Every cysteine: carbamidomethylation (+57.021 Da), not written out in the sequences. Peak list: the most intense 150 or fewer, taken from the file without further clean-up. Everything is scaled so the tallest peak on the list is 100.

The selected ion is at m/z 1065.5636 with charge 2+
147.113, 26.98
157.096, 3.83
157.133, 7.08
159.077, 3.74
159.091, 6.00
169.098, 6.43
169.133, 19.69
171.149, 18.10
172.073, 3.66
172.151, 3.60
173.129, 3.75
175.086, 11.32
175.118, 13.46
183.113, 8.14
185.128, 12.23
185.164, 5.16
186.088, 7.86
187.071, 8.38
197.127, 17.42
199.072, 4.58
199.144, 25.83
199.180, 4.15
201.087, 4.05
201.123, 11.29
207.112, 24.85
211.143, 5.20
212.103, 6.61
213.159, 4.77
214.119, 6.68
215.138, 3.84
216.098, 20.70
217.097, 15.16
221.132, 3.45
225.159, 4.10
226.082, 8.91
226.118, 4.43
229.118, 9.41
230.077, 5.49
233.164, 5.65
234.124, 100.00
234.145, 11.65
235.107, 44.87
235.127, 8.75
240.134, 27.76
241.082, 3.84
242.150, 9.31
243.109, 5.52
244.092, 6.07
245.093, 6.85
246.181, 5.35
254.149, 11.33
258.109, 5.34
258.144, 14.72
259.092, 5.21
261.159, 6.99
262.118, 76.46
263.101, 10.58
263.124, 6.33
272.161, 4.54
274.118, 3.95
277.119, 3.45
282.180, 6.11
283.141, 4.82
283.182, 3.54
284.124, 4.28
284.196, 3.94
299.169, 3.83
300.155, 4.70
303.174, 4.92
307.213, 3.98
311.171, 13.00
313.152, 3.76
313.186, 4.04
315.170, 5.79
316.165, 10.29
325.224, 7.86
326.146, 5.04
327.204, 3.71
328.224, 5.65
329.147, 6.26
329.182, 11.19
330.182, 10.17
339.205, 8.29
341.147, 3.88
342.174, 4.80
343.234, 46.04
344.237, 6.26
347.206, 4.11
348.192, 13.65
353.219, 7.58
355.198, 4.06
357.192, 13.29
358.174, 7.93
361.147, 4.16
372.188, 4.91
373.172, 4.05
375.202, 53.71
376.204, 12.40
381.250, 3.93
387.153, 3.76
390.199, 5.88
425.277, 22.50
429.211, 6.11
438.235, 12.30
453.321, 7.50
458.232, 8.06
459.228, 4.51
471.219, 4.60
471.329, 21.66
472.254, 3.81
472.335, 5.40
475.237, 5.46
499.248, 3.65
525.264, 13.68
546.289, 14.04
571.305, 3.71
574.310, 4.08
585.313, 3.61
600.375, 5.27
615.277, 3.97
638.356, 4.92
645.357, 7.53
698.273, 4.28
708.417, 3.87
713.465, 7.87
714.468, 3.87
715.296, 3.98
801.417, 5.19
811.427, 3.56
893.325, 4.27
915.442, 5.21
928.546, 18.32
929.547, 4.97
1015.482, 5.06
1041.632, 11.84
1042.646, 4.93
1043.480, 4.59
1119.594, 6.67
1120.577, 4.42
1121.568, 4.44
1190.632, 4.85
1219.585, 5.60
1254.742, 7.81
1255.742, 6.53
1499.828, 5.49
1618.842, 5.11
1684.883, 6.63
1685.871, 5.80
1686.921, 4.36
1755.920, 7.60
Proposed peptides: {"NFLAGEEDNVISQIQ(deam)KPVK": 0.90}
Elemental formula: C94H152N24O32 | Calculated mass: 2129.1004 Da | Mass error: +5.7 ppm | Intensity explained: 39% | Bond coverage: 11 of 18 | Measured neutral mass: 2129.113 Da
Peak labels: y1 (147.113), a2 (234.124), a2 iso1 (235.127), int. LAG (242.150), b2-17 (245.093), y2 (246.181), int. AGE (258.109), b2 (262.118), b2 iso1 (263.124), int. ISQ-18 (311.171), y3-18 (325.224), int. NVI (327.204), int. DNV (329.147), int. ISQ (329.182), y3 (343.234), y3 iso1 (344.237), a3 (347.206), int. Q(deam)KP (355.198), b3-18 (357.192), b3-17 (358.174), b3 (375.202), b3 iso1 (376.204), int. AGEE (387.153), b4-17 (429.211), y4-18 (453.321), y4 (471.329), y4 iso1 (472.335), y5 (600.375), b6-17 (615.277), y8 (928.546), y8 iso1 (929.547), y9 (1041.632), y11 (1254.742), y11 iso1 (1255.742), y15 (1684.883), y16 (1755.920)

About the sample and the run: The digestion used trypsin. The fragments were produced by HCD.